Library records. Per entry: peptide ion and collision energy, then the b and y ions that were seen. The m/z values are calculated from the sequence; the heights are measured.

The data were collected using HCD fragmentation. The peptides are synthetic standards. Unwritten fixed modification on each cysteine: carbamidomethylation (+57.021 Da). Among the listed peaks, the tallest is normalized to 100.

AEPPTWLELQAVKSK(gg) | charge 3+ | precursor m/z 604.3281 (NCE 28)
805.9487	100% "y_13^2"
646.3882	25% "y_5"
201.0870	21% "b_2"
575.3511	13% "y_4"
757.4223	12% "y_12^2"
476.2827	10% "y_3"
774.4468	8% "y_6"
348.1878	7% "y_2"
924.4462	5% "b_8"
887.5309	4% "y_7"
1037.5303	4% "b_9"
261.1557	3% "y_1"
444.2691	3% "y_7^2"
387.7271	2% "y_6^2"
682.3195	2% "b_6"
795.4036	2% "b_7"
1016.5735	2% "y_8"
323.6978	1% "y_5^2"

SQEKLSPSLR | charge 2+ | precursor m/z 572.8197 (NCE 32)
559.3198	100% "y_5"
672.4039	96% "y_6"
216.0979	68% "b_2"
929.5414	48% "y_8"
800.4988	44% "y_7"
472.2878	43% "y_4"
345.1405	26% "b_3"
586.3195	21% "b_5"
175.1190	15% "y_1"
400.7531	12% "y_7^2"
465.2744	12% "y_8^2"
529.3036	6% "y_9^2"
473.2354	4% "b_4"
288.2030	2% "y_2"
375.2350	2% "y_3"
970.5204	1% "b_9"

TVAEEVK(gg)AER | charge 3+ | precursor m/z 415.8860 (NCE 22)
523.2673	100% "y_8^2"
201.1234	28% "b_2"
375.1987	21% "y_3"
617.3365	20% "y_4"
845.4476	17% "y_6"
304.1616	13% "y_2"
716.4050	9% "y_5"
175.1190	8% "y_1"
572.8015	8% "y_9^2"
309.1719	7% "y_4^2"
487.7487	7% "y_7^2"
358.7061	5% "y_5^2"
471.7482	5% "b_8^2"
530.2457	4% "b_5"
272.1605	2% "b_3"
629.3141	1% "b_6"
974.4902	1% "y_7"

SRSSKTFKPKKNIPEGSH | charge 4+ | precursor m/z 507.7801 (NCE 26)
501.6316	100% "b_13^3"
526.2256	46% "y_5"
263.6164	15% "y_5^2"
461.7589	15% "b_8^2"
553.8013	15% "y_10^2"
625.0145	15% "b_17^3"
751.9437	8% "b_13^2"

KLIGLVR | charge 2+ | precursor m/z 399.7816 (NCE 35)
557.3770	100% "y_5"
670.4610	63% "y_6"
444.2929	41% "y_4"
175.1190	16% "y_1"
242.1863	5% "b_2"
355.2704	4% "b_3"
274.1874	2% "y_2"
387.2714	2% "y_3"

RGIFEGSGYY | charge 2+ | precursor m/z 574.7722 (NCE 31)
804.3999	100% "b_8"
967.4632	50% "b_9"
182.0812	48% "y_1"
603.3250	12% "b_5"
747.3784	12% "b_7"
345.1445	8% "y_2"
660.3464	7% "b_6"
474.2823	6% "b_4"
302.1661	3% "b_5^2"
327.2139	3% "b_3"

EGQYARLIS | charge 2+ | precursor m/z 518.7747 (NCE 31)
722.4196	100% "y_6"
559.3562	63% "y_5"
818.4155	38% "b_7"
106.0499	21% "y_1"
488.3191	21% "y_4"
315.1299	19% "b_3"
705.3315	12% "b_6"
187.0713	10% "b_2"
219.1339	10% "y_2"
850.4781	10% "y_7"
353.1694	8% "b_6^2"
409.7114	6% "b_7^2"
454.2534	4% "y_8^2"

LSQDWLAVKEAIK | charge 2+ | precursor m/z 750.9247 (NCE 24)
694.3826	100% "y_12^2"
758.4771	81% "y_7"
871.5612	69% "y_8"
650.8666	66% "y_11^2"
1057.6405	46% "y_9"
1172.6674	45% "y_10"
147.1128	39% "y_1"
1354.7366	38% "b_12"
460.2766	26% "y_4"
444.2089	23% "b_4"
588.3715	20% "y_5"
260.1969	19% "y_2"
814.4094	19% "b_7"
913.4778	18% "b_8"
1241.6525	18% "b_11"
687.4399	17% "y_6"
743.3723	17% "b_6"
201.1234	16% "b_2"
1170.6154	15% "b_10"

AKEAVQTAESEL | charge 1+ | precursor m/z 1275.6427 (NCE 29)
928.4734	100% "b_9"
1144.5481	87% "b_11"
799.4308	82% "b_8"
627.3461	65% "b_6"
728.3937	64% "b_7"
1015.5055	58% "b_10"
499.2875	46% "b_5"
777.3625	38% "y_7"
400.2191	25% "b_4"
329.1819	17% "b_3"
200.1394	13% "b_2"
876.4309	11% "y_8"
649.3039	8% "y_6"

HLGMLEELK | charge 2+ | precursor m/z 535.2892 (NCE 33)
819.4280	100% "y_7"
251.1503	95% "b_2"
810.3815	46% "b_7"
260.1969	41% "y_2"
932.5121	40% "y_8"
147.1128	35% "y_1"
681.3389	22% "b_6"
552.2963	14% "b_5"
389.2395	11% "y_3"
923.4655	11% "b_8"
439.2122	9% "b_4"
518.2820	9% "y_4"
631.3661	8% "y_5"
308.1717	6% "b_3"
762.4066	5% "y_6"
341.1731	2% "b_6^2"

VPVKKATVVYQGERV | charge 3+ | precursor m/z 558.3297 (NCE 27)
751.3734	100% "y_6"
412.2737	81% "b_8^2"
588.3100	76% "y_5"
460.2514	73% "y_4"
461.8078	43% "b_9^2"
787.4567	42% "y_14^2"
543.3395	33% "b_10^2"
376.1903	29% "y_6^2"
850.4418	26% "y_7"
607.3688	25% "b_11^2"
362.7394	24% "b_7^2"
738.9303	23% "y_13^2"
823.5400	21% "b_8"
197.1284	18% "b_2"
922.6084	15% "b_9"
689.3961	14% "y_12^2"
724.4716	11% "b_7"
294.6586	7% "y_5^2"
425.7245	7% "y_7^2"
625.3486	6% "y_11^2"
1085.6718	5% "b_10"
274.1874	4% "y_2"
296.1969	4% "b_3"
118.0863	2% "y_1"
623.4239	2% "b_6"
700.4008	2% "b_13^2"
778.4514	2% "b_14^2"
949.5101	2% "y_8"
1050.5579	2% "y_9"

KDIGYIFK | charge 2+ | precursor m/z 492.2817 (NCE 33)
855.4611	100% "y_7"
294.1812	98% "y_2"
147.1128	84% "y_1"
577.2980	49% "b_5"
627.3501	47% "y_5"
740.4341	47% "y_6"
244.1292	33% "b_2"
407.2653	29% "y_3"
690.3821	29% "b_6"
357.2133	14% "b_3"
837.4505	12% "b_7"
570.3286	8% "y_4"
289.1526	4% "b_5^2"
414.2347	4% "b_4"

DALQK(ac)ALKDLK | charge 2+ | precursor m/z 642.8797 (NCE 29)
260.1969	100% "y_2"
1025.5626	97% "b_9"
549.8477	57% "y_9^2"
857.5455	53% "y_7"
687.4399	39% "y_6"
147.1128	35% "y_1"
985.6041	32% "y_8"
585.3663	30% "y_10^2"
493.3057	25% "y_8^2"
187.0713	22% "b_2"
375.2238	22% "y_3"
1138.6466	21% "b_10"
300.1554	20% "b_3"
503.3188	18% "y_4"
669.3566	18% "b_6"
598.3195	17% "b_5"
616.4028	16% "y_5"
782.4407	14% "b_7"
513.2849	9% "b_9^2"
1098.6881	8% "y_9"
910.5356	4% "b_8"
429.2764	1% "y_7^2"

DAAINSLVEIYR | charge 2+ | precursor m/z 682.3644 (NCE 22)
993.5364	100% "y_8"
258.1085	86% "b_3"
679.3774	50% "y_5"
371.1925	36% "b_4"
580.3090	35% "y_4"
879.4935	34% "y_7"
338.1823	24% "y_2"
792.4614	20% "y_6"
187.0713	19% "b_2"
1106.6205	18% "y_9"
553.8138	13% "y_9^2"
451.2664	11% "y_3"
572.2675	10% "b_6"
685.3515	9% "b_7"
485.2354	8% "b_5"
589.3324	8% "y_10^2"
784.4199	7% "b_8"
175.1190	6% "y_1"
913.4625	5% "b_9"
1026.5466	5% "b_10"
1177.6576	4% "y_10"
497.2718	3% "y_8^2"
1189.6100	1% "b_11"